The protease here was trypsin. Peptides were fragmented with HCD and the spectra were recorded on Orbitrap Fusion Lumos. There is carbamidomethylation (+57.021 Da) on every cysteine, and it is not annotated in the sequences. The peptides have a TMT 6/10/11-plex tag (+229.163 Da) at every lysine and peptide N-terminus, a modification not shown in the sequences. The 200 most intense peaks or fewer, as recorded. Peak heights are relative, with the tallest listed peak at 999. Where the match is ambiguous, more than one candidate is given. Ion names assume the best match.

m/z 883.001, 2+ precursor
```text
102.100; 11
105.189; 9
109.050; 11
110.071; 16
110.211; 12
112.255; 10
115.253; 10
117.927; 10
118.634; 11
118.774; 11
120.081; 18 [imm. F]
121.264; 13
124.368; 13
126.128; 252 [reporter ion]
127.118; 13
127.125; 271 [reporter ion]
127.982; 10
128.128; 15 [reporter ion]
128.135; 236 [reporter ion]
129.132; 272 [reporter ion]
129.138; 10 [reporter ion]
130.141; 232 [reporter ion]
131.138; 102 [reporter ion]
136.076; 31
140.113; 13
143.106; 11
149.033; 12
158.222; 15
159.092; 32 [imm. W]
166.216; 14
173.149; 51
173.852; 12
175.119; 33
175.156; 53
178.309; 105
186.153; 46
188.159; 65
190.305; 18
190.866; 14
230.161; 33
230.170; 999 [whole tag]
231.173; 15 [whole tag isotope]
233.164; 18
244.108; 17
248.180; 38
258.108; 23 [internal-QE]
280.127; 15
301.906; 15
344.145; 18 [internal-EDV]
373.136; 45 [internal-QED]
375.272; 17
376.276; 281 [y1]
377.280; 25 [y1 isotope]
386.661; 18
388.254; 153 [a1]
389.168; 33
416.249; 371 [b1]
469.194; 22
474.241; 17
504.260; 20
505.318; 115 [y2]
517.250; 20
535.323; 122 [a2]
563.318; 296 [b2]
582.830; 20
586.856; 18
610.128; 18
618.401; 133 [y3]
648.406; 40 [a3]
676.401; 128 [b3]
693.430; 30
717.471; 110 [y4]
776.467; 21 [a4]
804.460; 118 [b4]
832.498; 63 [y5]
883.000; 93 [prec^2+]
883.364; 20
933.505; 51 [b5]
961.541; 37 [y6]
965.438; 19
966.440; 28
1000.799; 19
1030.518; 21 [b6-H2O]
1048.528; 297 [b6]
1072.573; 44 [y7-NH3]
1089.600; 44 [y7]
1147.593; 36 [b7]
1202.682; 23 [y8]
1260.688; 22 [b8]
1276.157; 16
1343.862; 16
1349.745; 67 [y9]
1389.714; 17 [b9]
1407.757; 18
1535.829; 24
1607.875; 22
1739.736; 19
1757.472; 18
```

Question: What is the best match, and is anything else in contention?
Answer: WFLQEDVLEK (confidence 99%)

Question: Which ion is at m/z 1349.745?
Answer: The signal at m/z 1349.745 is annotated y9: the last 9 residues (FLQEDVLEK), charge 1+.